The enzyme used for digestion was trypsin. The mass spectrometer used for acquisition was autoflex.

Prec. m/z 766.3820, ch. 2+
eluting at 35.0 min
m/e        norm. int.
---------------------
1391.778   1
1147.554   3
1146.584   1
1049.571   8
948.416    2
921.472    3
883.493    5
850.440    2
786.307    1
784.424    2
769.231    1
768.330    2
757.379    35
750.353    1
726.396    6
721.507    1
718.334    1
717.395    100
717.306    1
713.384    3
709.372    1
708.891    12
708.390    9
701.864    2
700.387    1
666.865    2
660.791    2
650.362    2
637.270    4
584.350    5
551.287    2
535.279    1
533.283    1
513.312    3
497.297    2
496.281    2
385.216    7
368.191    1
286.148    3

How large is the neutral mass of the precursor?
That works out to 1530.749 Da: (m/z − 1.00728) × 2.

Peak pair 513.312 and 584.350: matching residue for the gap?
Delta = 71.038; match: alanine (A) (residue mass 71.037).

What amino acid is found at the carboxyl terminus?
Arginine (R)

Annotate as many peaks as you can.
286.148 (b2); 368.191 (b3-NH3); 385.216 (b3); 496.281 (y4-NH3); 513.312 (y4); 551.287 (b5-H3PO4); 584.350 (y5); 650.362 (b6-H3PO4); 701.864 (y12++); 713.384 (y6); 717.395 (p-H3PO4++); 757.379 (p-H2O++); 784.424 (y7); 850.440 (b8-H3PO4); 883.493 (y8); 921.472 (b9-H3PO4); 948.416 (b8); 1049.571 (y10-H3PO4); 1146.584 (b11-H3PO4); 1147.554 (y10)

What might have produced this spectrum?
ERVPS(+79.97)VAEAPQLR
Reliability: near certain, 99%
Other possibilities: none

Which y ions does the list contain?
y4, y5, y6, y7, y8, y10 and y12.

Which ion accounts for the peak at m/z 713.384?
The ion y6 accounts for m/z 713.384: the last 6 residues (EAPQLR), charge 1+.